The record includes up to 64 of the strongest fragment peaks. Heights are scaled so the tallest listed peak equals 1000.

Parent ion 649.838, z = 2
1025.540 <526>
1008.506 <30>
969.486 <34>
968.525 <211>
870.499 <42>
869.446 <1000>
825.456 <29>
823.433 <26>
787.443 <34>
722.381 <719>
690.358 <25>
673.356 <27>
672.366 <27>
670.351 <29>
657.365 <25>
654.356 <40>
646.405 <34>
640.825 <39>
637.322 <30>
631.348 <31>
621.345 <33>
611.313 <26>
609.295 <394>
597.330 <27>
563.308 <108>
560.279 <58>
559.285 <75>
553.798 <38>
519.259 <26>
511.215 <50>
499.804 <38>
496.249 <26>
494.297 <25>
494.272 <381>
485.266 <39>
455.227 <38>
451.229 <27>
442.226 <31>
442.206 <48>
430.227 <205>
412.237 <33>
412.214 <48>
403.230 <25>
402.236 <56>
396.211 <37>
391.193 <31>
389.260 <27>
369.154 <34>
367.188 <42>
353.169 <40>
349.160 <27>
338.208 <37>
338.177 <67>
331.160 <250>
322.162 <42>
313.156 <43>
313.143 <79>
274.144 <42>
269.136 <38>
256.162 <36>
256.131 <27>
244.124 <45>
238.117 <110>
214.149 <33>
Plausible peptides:
1. SSVGVFIDGVYR, probability 99%
Formula: C59H91N15O18
Theoretical neutral mass: 1297.6667 Da
Matched intensity: 72%
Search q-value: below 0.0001
From protein: TonB-dependent receptor (CCNA_01042, A0A0H3C705)
Residues: 108-119
Protein's organism: Caulobacter vibrioides
Specificity: one end was not made by the enzyme
Order not shown by the fragments: S1-V3, G9-V10, Y11-R12
Marked peaks: 256.13 b3-H2O, 274.14 b3, 313.16 b4-H2O, 331.16 b4, 338.18 y2, 402.24 a5, 403.23 int. VGVF, 412.21 b5-H2O, 430.23 b5, 494.27 y4, 553.80 y10-H2O 2+, 559.29 b6-H2O, 597.33 y11-H2O 2+, 609.30 y5, 640.83 prec-H2O 2+, 672.37 b7-H2O, 722.38 y6, 869.45 y7, 968.53 y8, 1008.51 y9-NH3, 1025.54 y9

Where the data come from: Sample species: Caulobacter vibrioides NA1000. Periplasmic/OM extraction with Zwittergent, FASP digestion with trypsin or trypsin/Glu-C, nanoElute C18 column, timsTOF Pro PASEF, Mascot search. Sample conditions: strain: NA1000; medium: PYE. Protease: trypsin. Spectra were acquired on timsTOF Pro.